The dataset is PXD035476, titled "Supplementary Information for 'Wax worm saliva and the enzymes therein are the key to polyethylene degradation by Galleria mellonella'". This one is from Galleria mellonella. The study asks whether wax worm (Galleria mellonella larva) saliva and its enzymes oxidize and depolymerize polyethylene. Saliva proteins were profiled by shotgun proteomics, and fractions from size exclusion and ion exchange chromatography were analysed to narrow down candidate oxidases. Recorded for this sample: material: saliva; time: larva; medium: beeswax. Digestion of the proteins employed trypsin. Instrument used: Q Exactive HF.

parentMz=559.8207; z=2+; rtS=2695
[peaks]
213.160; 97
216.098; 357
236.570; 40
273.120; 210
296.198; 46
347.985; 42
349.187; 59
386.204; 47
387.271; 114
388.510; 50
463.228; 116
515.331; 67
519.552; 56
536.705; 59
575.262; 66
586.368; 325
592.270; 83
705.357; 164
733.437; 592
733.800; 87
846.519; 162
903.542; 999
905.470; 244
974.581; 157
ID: (cam)-SAGLFAQLVR (more likely than not, 80%)
Annotated peaks: 213.160 (internal LV), 216.098 (b2), 273.120 (b3), 386.204 (b4), 387.271 (y3), 515.331 (y4), 586.368 (y5), 733.437 (y6), 846.519 (y7), 903.542 (y8), 974.581 (y9)